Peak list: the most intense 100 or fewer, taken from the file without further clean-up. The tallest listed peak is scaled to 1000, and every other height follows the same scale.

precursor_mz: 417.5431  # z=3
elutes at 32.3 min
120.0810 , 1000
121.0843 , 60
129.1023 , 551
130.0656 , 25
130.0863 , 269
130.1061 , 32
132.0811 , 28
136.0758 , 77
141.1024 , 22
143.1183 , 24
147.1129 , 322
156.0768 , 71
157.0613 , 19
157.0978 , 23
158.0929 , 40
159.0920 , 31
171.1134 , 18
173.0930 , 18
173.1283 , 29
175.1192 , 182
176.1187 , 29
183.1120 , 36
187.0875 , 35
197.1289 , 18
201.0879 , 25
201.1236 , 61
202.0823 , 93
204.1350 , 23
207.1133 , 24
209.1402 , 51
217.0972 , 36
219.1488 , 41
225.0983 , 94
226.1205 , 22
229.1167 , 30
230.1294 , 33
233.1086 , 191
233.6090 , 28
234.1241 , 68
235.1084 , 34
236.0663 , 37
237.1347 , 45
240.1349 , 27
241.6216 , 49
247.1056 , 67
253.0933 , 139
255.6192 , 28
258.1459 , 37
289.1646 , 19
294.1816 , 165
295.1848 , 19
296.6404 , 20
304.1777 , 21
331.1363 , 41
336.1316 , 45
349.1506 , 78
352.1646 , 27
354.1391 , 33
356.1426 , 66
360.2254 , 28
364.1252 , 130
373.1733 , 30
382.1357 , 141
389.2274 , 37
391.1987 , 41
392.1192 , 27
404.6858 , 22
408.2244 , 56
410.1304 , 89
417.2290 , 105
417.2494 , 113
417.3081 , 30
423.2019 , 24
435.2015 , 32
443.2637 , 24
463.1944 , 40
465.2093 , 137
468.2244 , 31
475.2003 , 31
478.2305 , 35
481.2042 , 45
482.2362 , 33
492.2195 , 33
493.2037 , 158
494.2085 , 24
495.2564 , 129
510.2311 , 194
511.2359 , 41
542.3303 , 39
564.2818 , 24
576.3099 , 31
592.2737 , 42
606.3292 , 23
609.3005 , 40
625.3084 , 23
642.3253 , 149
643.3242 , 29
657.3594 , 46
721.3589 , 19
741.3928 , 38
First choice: KEDHVFSNFK
Reliability: very strong
PTMs: none; Theoretical neutral mass: 1249.6091 Da; Explained intensity: 66%; Bond coverage: 8 of 9; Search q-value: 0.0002; Species: Treponema denticola; Observed mass: 1249.607 Da
Peak identities:
y1 147.1129
y2 294.1816
y3 408.2244
y4 495.2564
y5 642.3253
y6 741.3928
b2 258.1459
b3 373.1733
b3(2+) 187.0875
b4 510.2311
b4(2+) 255.6192
b5 609.3005
y1-H2O 129.1023
y1-NH3 130.0863
y3-NH3 391.1987
y4-NH3 478.2305
b2-H2O 240.1349
b3-NH3 356.1426
b4-H2O 492.2195
b4-NH3 493.2037
b4-NH3(2+) 247.1056
b5-NH3 592.2737
b5-NH3(2+) 296.6404
a4 482.2362
internal SN 202.0823
internal FS-CO 207.1133
internal HV-CO 209.1402
internal FS-H2O 217.0972
internal DH-CO 225.0983
internal FS 235.1084
internal HV 237.1347
internal DH 253.0933
internal FSN 349.1506
internal DHV 352.1646
internal EDH-H2O 364.1252
internal EDH 382.1357
internal EDHV 481.2042
F immonium 120.0810
F immonium M+1 121.0843
y1-H2O M+1 130.1061
y2 M+1 295.1848
b4-NH3 M+1 494.2085
b4 M+1 511.2359
y5 M+1 643.3242

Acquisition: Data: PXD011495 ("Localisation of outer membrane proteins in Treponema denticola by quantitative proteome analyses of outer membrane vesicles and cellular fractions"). organism=Treponema denticola ATCC 35405. Sample details: strain: ATCC 35405. Digested with trypsin. Instrument for these spectra: Q Exactive.